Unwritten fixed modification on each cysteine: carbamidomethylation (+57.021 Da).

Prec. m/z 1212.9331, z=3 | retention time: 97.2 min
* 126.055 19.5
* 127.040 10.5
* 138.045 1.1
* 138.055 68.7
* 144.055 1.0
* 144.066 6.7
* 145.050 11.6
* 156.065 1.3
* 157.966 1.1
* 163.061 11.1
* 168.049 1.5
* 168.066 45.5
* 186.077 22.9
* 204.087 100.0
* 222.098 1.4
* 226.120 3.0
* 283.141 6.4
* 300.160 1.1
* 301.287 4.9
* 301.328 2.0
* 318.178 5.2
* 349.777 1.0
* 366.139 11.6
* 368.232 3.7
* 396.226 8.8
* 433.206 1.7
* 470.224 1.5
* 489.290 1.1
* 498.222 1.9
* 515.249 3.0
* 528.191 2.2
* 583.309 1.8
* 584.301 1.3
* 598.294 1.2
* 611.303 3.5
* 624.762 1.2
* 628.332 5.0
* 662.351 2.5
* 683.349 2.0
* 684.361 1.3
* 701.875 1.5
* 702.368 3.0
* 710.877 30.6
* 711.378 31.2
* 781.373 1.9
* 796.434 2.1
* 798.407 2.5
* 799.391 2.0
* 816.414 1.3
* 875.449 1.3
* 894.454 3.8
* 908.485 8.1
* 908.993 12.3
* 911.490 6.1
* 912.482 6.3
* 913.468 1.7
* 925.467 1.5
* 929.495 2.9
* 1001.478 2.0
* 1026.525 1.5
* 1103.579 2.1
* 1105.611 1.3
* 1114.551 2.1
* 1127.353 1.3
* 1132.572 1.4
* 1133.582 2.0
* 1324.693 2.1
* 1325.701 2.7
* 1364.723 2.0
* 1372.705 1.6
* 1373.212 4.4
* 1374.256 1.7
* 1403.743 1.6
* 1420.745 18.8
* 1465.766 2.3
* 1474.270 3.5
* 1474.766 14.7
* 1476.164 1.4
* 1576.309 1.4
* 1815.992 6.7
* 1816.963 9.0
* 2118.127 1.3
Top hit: not identified
Neutral mass: 3635.777 Da

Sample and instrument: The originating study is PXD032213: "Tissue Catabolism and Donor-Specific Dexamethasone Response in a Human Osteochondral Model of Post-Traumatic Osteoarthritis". The origin of the sample is Homo sapiens. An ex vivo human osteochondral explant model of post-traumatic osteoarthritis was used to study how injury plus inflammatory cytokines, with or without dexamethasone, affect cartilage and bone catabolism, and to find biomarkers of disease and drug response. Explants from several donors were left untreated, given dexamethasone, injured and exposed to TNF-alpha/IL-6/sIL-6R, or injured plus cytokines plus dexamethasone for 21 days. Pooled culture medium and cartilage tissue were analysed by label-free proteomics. The sample: material: articular cartilage; clinical group: normal (Collins grade 0-1); treatment: no treatment; time: 21 days culture; medium: low-glucose phenol red-free DMEM. The digesting enzyme was trypsin. Fragmentation: HCD; instrument: Q Exactive HF-X.